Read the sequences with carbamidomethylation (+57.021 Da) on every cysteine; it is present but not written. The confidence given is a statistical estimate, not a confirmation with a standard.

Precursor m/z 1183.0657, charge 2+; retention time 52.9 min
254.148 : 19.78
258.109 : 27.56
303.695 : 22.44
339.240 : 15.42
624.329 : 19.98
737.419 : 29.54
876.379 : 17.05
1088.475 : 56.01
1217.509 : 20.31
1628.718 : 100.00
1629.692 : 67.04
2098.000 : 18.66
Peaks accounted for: 254.148 = internal PVG; 258.109 = b3; 624.329 = b7; 737.419 = b8; 876.379 = y8; 1088.475 = y10; 1217.509 = y11; 1628.718 = y14
Candidates, best first:
#1 EGALPVGLPWQEPDGGWQESGR: strong
Chemical formula: C105H153N29O34; Calculated monoisotopic mass: 2364.1135 Da; Share of listed intensity explained: 70%; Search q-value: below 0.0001; Organism: Amycolatopsis mediterranei; Precursor neutral mass: 2364.117 Da; Order not shown by the fragments: E1-A3, L4-G7, P9-Q11, P13-D14, G15-R22

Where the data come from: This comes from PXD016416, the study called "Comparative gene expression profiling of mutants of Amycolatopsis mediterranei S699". Sample species: Amycolatopsis mediterranei S699. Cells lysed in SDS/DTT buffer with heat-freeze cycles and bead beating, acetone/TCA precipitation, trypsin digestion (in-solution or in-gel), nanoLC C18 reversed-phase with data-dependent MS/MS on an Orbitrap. Sample details: material: cells. Protein digestion was performed with trypsin. Instrument for these spectra: Q Exactive.